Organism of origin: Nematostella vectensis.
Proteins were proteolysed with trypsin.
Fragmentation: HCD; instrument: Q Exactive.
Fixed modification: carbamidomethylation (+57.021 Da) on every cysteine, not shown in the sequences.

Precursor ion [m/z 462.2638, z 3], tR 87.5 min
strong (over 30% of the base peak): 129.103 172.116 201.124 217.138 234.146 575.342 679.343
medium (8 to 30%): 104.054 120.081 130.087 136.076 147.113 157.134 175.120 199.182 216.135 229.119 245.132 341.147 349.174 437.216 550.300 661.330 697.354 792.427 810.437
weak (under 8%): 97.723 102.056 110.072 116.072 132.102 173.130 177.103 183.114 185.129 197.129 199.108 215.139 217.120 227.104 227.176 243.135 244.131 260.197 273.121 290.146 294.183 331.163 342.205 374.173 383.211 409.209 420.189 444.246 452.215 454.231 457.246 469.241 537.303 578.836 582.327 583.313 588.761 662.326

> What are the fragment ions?
102.06 is immonium E, 129.10 is y1-H2O, 130.09 is y1-NH3, 147.11 is y1, 199.11 is int(PE-CO), 199.18 is int(IL-CO), 201.12 is a2, 216.14 is y2-H2O, 217.12 is y2-NH3, 227.10 is int(PE), 227.18 is int(IL), 229.12 is b2, 234.15 is y2, 331.16 is y3-H2O, 341.15 is int(PEN), 342.21 is int(LLD), 349.17 is y3, 444.25 is y4-H2O, 454.23 is int(PENI), 469.24 is int(KPEN), 575.34 is y5, 578.84 is y10^2+, 583.31 is b5, 679.34 is b6-H2O, 697.35 is b6, 792.43 is b7-H2O, 810.44 is b7

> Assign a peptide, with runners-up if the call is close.
DLKPENILLDSK
Confidence in the match: 99%

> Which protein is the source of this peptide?
Uncharacterized protein (NEMVEDRAFT_v1g115630, A7SEW2), residues 198 to 209.

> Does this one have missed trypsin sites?
No missed sites.

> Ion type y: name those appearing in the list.
y1, y2, y3, y5 and y10.